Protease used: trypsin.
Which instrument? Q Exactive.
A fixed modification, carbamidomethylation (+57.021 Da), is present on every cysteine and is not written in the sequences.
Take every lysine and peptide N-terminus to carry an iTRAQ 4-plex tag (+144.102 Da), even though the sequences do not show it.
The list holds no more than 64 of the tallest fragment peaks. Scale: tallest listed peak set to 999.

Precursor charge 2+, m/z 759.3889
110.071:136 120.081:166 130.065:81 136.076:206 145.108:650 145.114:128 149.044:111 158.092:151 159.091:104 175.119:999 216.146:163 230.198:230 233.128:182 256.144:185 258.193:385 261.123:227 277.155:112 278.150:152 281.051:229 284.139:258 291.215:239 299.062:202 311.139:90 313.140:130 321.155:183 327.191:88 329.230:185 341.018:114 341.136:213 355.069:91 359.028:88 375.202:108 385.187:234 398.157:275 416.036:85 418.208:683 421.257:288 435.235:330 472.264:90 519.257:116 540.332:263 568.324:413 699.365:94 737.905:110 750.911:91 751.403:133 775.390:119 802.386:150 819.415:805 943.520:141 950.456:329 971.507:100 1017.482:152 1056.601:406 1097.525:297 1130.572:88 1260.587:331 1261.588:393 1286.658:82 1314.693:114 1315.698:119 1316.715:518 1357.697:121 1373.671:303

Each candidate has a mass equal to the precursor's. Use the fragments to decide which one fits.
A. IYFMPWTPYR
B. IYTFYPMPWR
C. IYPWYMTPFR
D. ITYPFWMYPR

A = IYFMPWTPYR.

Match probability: 99%
Marked peaks: 120.081 is imm F, 136.076 is imm Y, 145.108 is intact tag, 158.092 is y1-NH3, 159.091 is imm W, 175.119 is y1, 230.198 is a1, 233.128 is internal PY-CO, 256.144 is internal PW-CO, 258.193 is b1, 261.123 is internal PY, 284.139 is internal PW, 311.139 is internal YF, 321.155 is y2-NH3, 385.187 is internal PWT, 418.208 is y3-NH3, 421.257 is b2, 435.235 is y3, 519.257 is y4-NH3, 540.332 is a3, 568.324 is b3, 699.365 is b4, 802.386 is y6-NH3, 819.415 is y6, 950.456 is y7, 1097.525 is y8, 1260.587 is y9, 1261.588 is y9 isotope